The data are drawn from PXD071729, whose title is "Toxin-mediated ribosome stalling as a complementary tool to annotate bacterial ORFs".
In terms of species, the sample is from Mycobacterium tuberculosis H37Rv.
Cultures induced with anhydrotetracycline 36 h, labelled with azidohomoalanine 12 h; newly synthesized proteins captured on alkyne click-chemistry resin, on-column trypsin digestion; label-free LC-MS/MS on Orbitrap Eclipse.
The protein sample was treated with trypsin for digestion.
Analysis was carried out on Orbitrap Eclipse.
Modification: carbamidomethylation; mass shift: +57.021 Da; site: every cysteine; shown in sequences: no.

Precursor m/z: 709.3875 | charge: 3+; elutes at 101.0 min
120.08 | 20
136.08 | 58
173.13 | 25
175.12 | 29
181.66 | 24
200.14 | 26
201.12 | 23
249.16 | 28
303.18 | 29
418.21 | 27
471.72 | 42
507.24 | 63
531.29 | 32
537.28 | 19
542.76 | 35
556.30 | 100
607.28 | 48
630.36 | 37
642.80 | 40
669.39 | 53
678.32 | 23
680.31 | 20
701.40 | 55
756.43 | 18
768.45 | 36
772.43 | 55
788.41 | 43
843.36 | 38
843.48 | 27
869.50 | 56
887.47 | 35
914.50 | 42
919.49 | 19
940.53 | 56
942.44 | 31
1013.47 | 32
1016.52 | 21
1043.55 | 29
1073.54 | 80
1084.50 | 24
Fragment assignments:
mz,ion
120.08,F immonium
175.12,y_1
537.28,b_10++
556.30,y_4
669.39,y_5
768.45,y_6
788.41,b_7
869.50,y_7
887.47,b_8
940.53,y_8
1016.52,b_9
1073.54,b_10
Possible identities:
1. RALNEFGVEGLATVIPFHR [99%]
Modifications: none
Precursor error: -1.2 ppm
Bonds covered: 10 of 18
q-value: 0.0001
Source protein: Biotin-dependent acyl-coenzyme A carboxylase alpha3 subunit (accA3, P96890)
Residues: 414-432
Species: Mycobacterium tuberculosis
Precursor neutral mass: 2125.141 Da
Likely interfering peptide: HEAEVGGYVAAEAAAAVLDAGR, charge 3, m/z 709.69; its peaks: y_3 303.18, y_4 418.21, y_5 531.29, y_6 630.36, y_7 701.40, y_8 772.43, y_10 914.50, b_9 942.44, b_10 1013.47, y_11 1043.55, b_11 1084.50